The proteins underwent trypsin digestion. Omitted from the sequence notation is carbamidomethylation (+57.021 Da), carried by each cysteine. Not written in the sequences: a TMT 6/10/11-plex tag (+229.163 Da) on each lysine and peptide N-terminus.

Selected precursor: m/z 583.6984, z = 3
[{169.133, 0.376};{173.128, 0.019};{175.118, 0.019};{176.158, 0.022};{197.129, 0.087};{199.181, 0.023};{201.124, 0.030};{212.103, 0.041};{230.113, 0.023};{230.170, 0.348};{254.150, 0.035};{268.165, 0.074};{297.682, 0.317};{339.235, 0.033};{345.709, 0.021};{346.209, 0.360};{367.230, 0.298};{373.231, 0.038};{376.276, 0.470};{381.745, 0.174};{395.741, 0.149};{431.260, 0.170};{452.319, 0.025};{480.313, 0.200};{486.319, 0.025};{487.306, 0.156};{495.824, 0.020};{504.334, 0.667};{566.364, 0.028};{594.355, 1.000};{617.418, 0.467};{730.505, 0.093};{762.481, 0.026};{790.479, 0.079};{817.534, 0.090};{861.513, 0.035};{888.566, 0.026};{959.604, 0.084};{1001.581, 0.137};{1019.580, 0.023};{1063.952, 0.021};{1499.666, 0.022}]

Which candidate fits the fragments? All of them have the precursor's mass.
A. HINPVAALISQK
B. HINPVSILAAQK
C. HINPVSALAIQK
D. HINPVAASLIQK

It's D: HINPVAASLIQK.

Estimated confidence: almost certain, 99%
Labelled peaks: PV-CO internal 169.13 | SL-CO internal 173.13 | PV internal 197.13 | SL internal 201.12 | NP internal 212.10 | AAS internal 230.11 | cleaved tag 230.17 | PVA internal 268.17 | b(3)++ 297.68 | a(1) 339.24 | b(4)++ 346.21 | b(1) 367.23 | y(1) 376.28 | b(5)++ 395.74 | b(6)++ 431.26 | a(2) 452.32 | b(2) 480.31 | y(2)-NH3 487.31 | y(2) 504.33 | a(3) 566.36 | b(3) 594.36 | y(3) 617.42 | y(4) 730.51 | a(5) 762.48 | b(5) 790.48 | y(5) 817.53 | b(6) 861.51 | y(6) 888.57 | y(7) 959.60 | b(8)-H2O 1001.58 | b(8) 1019.58